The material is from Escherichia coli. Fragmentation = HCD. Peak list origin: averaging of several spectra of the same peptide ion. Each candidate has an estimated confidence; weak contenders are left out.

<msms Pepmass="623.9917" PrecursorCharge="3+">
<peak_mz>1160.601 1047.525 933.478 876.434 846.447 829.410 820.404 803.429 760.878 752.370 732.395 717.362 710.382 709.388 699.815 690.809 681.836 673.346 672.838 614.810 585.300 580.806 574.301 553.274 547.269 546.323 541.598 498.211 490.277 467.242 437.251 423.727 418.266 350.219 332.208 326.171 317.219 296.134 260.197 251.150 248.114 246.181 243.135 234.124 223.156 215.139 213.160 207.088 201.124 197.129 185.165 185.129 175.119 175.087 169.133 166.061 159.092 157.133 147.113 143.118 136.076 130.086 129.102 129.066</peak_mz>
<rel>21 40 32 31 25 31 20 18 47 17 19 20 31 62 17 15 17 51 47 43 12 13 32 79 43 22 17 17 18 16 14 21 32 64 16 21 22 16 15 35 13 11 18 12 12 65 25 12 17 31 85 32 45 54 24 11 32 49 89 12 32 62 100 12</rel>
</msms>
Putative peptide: VLHSAW[+15.9949]LNSHYQTGLK
Confidence: confident, 99%
PTMs: oxidation on W6 | Intensity explained: 66% | Bond coverage: 13 of 15 | From protein: Magnesium-transporting ATPase, P-type 1 (mgtA, P0ABB8) | Protein positions: 399-414 | Order not fixed by the main ion series: V1-L2, A5-W6
Identified fragments: 147.113 (y(1)); 260.197 (y(2)); 317.219 (y(3)); 418.266 (y(4)); 546.323 (y(5)); 709.388 (y(6)); 846.447 (y(7)); 423.727 (y(7)++); 933.478 (y(8)); 467.242 (y(8)++); 1047.525 (y(9)); 1160.601 (y(10)); 580.806 (y(10)++); 717.362 (y(12)++); 760.878 (y(13)++); 829.410 (y(14)++); 553.274 (y(14)+++); 213.160 (b(2)); 350.219 (b(3)); 437.251 (b(4)); 129.102 (y(1)-H2O); 130.086 (y(1)-NH3); 201.124 (y(4)-NH3++); 672.838 (y(11)-H2O++); 752.370 (y(13)-NH3++); 820.404 (y(14)-H2O++); 332.208 (b(3)-H2O); 490.277 (b(5)-H2O); 185.165 (a(2)); 223.156 (internal LH-CO); 251.150 (internal LH); 296.134 (internal HSA); 498.211 (internal HSAW[+15.9949]); 136.076 (immonium Y); 159.092 (immonium W); 673.346 (y(11)-H2O++ isotope); 710.382 (y(6) isotope)